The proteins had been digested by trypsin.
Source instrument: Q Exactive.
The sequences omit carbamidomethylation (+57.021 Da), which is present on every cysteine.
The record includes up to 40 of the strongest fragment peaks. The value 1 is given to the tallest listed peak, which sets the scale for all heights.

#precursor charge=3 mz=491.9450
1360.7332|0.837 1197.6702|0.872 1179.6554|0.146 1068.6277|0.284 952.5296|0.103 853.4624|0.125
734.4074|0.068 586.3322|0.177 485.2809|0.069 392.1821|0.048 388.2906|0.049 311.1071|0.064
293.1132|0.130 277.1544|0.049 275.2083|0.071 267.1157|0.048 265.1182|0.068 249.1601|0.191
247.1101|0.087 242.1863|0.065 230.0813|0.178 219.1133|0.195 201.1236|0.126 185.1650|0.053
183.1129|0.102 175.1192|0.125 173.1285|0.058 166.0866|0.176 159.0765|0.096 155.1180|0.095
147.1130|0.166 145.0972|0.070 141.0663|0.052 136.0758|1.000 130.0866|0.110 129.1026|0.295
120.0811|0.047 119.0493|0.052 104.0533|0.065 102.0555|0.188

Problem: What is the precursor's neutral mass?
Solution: 1472.813 Da, the result of (m/z minus 1.00728) times 3.

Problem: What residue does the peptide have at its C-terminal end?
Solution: The residue is arginine (R).

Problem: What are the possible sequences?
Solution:
* IYEVVQRPSNIR [99%]

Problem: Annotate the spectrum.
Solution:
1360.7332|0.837 [y11] 1197.6702|0.872 [y10] 1179.6554|0.146 [y10-H2O] 1068.6277|0.284 [y9] 952.5296|0.103 [y8-NH3] 853.4624|0.125 [y7-NH3]
734.4074|0.068 [unknown] 586.3322|0.177 [y5] 485.2809|0.069 [y8++] 392.1821|0.048 [internal-YEV] 388.2906|0.049 [unknown] 311.1071|0.064 [unknown]
293.1132|0.130 [internal-YE] 277.1544|0.049 [b2] 275.2083|0.071 [unknown] 267.1157|0.048 [unknown] 265.1182|0.068 [internal-YE-CO] 249.1601|0.191 [a2]
247.1101|0.087 [unknown] 242.1863|0.065 [unknown] 230.0813|0.178 [unknown] 219.1133|0.195 [unknown] 201.1236|0.126 [unknown] 185.1650|0.053 [unknown]
183.1129|0.102 [unknown] 175.1192|0.125 [y1] 173.1285|0.058 [unknown] 166.0866|0.176 [unknown] 159.0765|0.096 [unknown] 155.1180|0.095 [unknown]
147.1130|0.166 [unknown] 145.0972|0.070 [unknown] 141.0663|0.052 [unknown] 136.0758|1.000 [imm. Y] 130.0866|0.110 [unknown] 129.1026|0.295 [unknown]
120.0811|0.047 [unknown] 119.0493|0.052 [unknown] 104.0533|0.065 [unknown] 102.0555|0.188 [imm. E]

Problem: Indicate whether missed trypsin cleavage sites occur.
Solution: Missed cleavages: none.

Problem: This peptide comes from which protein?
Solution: Peptide deformylase (def, S5ZXH2, Treponema pedis), residues 87 to 98.